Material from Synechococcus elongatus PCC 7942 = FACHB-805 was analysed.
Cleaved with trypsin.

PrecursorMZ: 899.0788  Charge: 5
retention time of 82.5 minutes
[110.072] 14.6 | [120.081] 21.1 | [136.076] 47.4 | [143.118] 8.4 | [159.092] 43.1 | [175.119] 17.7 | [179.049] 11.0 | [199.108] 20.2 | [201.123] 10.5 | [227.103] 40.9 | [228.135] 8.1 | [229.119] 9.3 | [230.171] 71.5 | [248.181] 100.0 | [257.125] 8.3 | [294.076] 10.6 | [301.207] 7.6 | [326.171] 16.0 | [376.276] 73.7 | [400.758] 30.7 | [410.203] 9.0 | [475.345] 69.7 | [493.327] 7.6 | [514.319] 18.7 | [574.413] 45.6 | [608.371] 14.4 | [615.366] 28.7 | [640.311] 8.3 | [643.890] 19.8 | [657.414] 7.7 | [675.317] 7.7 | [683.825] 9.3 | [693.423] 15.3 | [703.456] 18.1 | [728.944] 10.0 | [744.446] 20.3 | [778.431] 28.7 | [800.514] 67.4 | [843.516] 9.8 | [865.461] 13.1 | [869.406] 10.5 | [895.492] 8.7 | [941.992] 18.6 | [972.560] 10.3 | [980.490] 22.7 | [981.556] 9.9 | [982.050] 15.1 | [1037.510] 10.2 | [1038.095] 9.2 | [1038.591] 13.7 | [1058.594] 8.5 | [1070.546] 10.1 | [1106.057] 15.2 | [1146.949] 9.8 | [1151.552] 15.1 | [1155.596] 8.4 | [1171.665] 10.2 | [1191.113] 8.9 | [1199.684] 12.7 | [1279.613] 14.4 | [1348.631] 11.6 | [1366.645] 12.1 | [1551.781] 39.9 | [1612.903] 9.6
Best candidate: (tmt)-ANVTYSDGNQSWQGAVEVSADLK(tmt)PSISGIEEPEVVK(tmt) 0.99
Molecular formula: C189[13C]12H319N46[15N]3O66
Monoisotopic mass: 4490.3425 Da
Mass error: +3.4 ppm
Matched intensity: 60%
Backbone bonds with an ion: 17 of 35
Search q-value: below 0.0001
Source protein: DUF3386 domain-containing protein (Synpcc7942_2583, Q31K06)
Position in protein: 31-66
Observed mass: 4490.358 Da
Peak assignments:
* 376.276 = y1
* 475.345 = y2
* 574.413 = y3
* 703.456 = y4
* 800.514 = y5
* 400.758 = y5++
* 1058.594 = y7
* 1612.903 = y13
* 301.207 = b1
* 514.319 = b3
* 615.366 = b4
* 778.431 = b5
* 865.461 = b6
* 980.490 = b7
* 1037.510 = b8
* 1151.552 = b9
* 1279.613 = b10
* 1366.645 = b11
* 1348.631 = b11-H2O
* 199.108 = internal EP-CO
* 201.123 = internal VT
* 227.103 = internal EP
* 228.135 = internal GAV
* 229.119 = internal VE
* 257.125 = internal QGA
* 326.171 = internal PEV
* 657.414 = internal ADLK(tmt)
* 136.076 = imm. Y
* 159.092 = imm. W
* 230.171 = tag ion